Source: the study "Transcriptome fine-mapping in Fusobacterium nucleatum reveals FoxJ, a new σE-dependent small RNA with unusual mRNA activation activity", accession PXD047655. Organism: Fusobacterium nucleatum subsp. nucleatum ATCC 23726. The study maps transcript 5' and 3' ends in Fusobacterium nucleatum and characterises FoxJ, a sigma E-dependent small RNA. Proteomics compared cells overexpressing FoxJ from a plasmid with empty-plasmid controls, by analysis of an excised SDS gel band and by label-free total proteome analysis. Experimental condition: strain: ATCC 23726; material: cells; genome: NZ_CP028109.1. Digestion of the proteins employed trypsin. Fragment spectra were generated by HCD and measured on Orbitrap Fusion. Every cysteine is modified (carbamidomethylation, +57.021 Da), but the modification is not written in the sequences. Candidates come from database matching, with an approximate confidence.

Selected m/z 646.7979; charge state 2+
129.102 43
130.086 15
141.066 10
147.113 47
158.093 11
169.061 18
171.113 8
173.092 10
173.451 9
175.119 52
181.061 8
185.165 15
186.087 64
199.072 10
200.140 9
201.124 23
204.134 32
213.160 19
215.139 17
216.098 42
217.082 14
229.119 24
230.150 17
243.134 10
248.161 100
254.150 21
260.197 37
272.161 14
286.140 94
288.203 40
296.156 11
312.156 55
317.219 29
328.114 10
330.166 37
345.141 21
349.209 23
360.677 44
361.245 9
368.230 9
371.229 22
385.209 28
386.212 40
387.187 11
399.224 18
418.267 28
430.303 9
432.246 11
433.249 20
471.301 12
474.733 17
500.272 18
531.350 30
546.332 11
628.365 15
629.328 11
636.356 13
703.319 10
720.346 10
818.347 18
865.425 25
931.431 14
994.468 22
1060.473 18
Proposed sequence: SQELDEMRER
Confidence in the match: high, 90%
Mods: none | Chemical formula: C50H85N17O21S | Theoretical neutral mass: 1291.5827 Da | Bonds covered: 4 of 9 | From protein: Endonuclease MutS2 (mutS2, Q8RIK8)
Interpreted peaks:
175.119 y1
360.677 y5^2
216.098 b2
345.141 b3
1060.473 y8-17
818.347 y6-17
474.733 y7^2
931.431 y7-17
158.093 y1-17
328.114 b3-17
720.346 y5
703.319 y5-17
199.072 b2-17